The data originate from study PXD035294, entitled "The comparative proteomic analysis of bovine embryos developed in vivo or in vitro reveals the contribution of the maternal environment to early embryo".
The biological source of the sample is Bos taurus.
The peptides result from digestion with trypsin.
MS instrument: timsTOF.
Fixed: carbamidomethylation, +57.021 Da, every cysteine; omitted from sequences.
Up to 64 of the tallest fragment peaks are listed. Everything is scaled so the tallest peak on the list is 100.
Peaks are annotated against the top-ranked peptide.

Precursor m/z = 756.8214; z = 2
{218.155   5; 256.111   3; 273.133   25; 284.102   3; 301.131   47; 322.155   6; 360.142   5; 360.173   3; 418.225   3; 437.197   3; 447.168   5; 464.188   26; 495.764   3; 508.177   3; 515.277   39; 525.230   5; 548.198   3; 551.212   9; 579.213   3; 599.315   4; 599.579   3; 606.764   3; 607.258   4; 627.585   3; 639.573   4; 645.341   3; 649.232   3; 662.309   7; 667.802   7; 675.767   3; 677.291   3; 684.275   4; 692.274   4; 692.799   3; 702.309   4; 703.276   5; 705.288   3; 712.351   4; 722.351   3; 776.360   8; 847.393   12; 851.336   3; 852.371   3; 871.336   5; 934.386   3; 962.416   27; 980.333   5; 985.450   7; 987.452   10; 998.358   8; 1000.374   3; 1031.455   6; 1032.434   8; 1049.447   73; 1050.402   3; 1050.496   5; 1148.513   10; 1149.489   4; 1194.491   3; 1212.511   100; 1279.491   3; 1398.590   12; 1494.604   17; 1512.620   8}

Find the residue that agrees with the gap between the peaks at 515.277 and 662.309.
A gap of 147.032 fits methionine (M) with oxidation, residue mass 147.035.

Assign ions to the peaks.
418.225 → y4+
515.277 → y5+ +P
662.309 → y6+ +M(ox)
776.360 → y7+ +N
847.393 → y8+ +A
962.416 → y9+ +D
1049.447 → y10+ +S
525.230 → y10++
1212.511 → y11+ +Y
606.764 → y11++
1398.590 → y12+ +W
301.131 → b2+ +NW
464.188 → b3+ +Y
551.212 → b4+ +S
851.336 → b7+ +DAN
998.358 → b8+ +M(ox)
985.450 → y10-CH4SO+
1031.455 → y10-H2O+
1032.434 → y10-NH3+
1148.513 → y11-CH4SO+
1194.491 → y11-H2O+
284.102 → b2-NH3+
447.168 → b3-NH3+
649.232 → b5-NH3+
980.333 → b8-H2O+
273.133 → a2+

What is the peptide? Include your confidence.
NWYSDANM(ox)PAEAK
ID confidence: 0.99
Also possible: none

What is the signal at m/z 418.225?
m/z 418.225: y4+, the last 4 residues (AEAK), charge 1+.

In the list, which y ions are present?
y4, y5, y6, y7, y8, y9, y10, y11 and y12.